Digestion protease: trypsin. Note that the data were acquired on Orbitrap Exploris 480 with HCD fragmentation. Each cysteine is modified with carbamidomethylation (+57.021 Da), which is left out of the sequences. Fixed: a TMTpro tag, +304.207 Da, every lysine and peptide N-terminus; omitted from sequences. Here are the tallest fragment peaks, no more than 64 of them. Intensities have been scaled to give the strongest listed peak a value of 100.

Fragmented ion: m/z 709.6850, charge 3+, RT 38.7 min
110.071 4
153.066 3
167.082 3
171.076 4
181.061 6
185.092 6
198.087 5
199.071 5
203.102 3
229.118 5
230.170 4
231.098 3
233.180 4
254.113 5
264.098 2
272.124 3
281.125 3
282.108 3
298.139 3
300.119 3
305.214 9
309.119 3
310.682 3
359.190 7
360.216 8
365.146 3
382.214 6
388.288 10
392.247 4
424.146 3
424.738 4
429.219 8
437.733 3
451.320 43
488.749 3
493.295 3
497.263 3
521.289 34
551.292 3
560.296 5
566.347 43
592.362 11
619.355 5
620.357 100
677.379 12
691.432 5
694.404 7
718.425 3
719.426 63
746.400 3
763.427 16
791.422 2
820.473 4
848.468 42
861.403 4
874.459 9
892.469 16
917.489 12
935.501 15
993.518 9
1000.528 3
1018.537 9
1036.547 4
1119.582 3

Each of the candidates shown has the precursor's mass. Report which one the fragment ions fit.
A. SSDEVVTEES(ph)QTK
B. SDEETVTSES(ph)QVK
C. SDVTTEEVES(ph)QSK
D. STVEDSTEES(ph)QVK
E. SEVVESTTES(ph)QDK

Answer: E
How many b and y ions does each candidate match? 2 for A, 2 for B, 2 for C, 4 for D and 11 for E.

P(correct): 0.98
Fragment assignments: 185.09 TT-18 internal | 203.10 TT internal | 229.12 EV internal | 231.10 TE internal | 305.21 tag ion | 382.21 y4-98^2 | 392.25 b1 | 451.32 y1 | 493.30 a2 | 497.26 y6-98^2 | 521.29 b2 | 566.35 y2 | 592.36 a3 | 620.36 b3 | 677.38 y3-17 | 691.43 a4 | 694.40 y3 | 719.43 b4 | 763.43 y4-98 | 820.47 a5 | 848.47 b5 | 861.40 y4 | 892.47 y5-98 | 917.49 b6-18 | 935.50 b6 | 993.52 y6-98 | 1018.54 b7-18 | 1036.55 b7 | 1119.58 b8-18